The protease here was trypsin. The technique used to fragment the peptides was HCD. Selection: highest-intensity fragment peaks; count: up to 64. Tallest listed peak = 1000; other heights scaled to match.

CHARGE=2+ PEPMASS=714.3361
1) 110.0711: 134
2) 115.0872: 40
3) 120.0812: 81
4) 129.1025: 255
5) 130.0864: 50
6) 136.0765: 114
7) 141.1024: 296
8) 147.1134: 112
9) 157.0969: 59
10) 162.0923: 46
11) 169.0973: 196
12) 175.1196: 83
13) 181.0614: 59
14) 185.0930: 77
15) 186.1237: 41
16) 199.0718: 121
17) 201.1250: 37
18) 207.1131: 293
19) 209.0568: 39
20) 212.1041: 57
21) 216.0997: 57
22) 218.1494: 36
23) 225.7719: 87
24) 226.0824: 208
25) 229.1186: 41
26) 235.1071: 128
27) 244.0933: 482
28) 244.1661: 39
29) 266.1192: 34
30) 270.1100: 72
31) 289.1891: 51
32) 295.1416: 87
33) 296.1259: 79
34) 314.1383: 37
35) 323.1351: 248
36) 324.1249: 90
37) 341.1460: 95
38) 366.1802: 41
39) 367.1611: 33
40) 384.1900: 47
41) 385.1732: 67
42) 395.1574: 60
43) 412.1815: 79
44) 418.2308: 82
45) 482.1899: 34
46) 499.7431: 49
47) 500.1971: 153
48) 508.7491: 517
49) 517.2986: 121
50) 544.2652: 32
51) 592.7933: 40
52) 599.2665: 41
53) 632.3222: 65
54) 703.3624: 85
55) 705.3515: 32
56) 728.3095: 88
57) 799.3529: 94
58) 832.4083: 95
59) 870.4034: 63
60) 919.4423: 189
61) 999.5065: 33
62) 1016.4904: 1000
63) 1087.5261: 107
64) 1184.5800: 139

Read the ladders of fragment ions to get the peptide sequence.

The precursor at m/z 714.3361, charge 2+, has a neutral mass of 1426.658 Da.

The y ladder begins at 19.018 (water plus a proton) and is read from the C-terminus:
y1 147.1134: +128.0956 = K
y2 218.1494: +71.0360 = A
y3 289.1891: +71.0397 = A
y4 418.2308: +129.0417 = E
y5 517.2986: +99.0678 = V
y6 632.3222: +115.0236 = D
y7 703.3624: +71.0402 = A
y8 832.4083: +129.0459 = E
y9 919.4423: +87.0340 = S
y10 1016.4904: +97.0481 = P
y11 1087.5261: +71.0357 = A
y12 1184.5800: +97.0539 = P
MH+ exceeds the last y ion by 243.08, corresponding to a gap consistent with D + Q, or E + N, or G + W

b ions: N-terminus first, starting mass one proton (1.007):
b2 244.0933: +243.0860 = a gap consistent with D + Q, or E + N, or G + W
b3 341.1460: +97.0527 = P
b4 412.1815: +71.0355 = A

So far the sequence reads {243.0860}PAPSEADVEAAK, with masses in place of the unread parts.

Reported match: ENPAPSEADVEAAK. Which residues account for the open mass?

The gap of 243.0860 is EN, calculated 243.086.
Total: 1426.658 Da calculated, 1426.658 Da from the precursor.

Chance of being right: 99%
Marked peaks: y1-H2O+ 129.1025; y1-NH3+ 130.0864; int PA-CO 141.1024; y1+ 147.1134; int PS-CO 157.0969; int PA 169.0973; int PS 185.0930; y2-NH3+ 201.1250; int NP 212.1041; a2+ 216.0997; y2+ 218.1494; b2-H2O+ 226.0824; int VE 229.1186; b2+ 244.0933; y3+ 289.1891; b3-H2O+ 323.1351; b3+ 341.1460; a4+ 384.1900; int APSE 385.1732; b4-NH3+ 395.1574; b4+ 412.1815; y4+ 418.2308; y10-H2O++ 499.7431; int PSEAD 500.1971; y10++ 508.7491; y5+ 517.2986; y11++ 544.2652; y12++ 592.7933; int PSEADV 599.2665; y6+ 632.3222; y7+ 703.3624; y8+ 832.4083; y9+ 919.4423; y10+ 1016.4904; y11+ 1087.5261; y12+ 1184.5800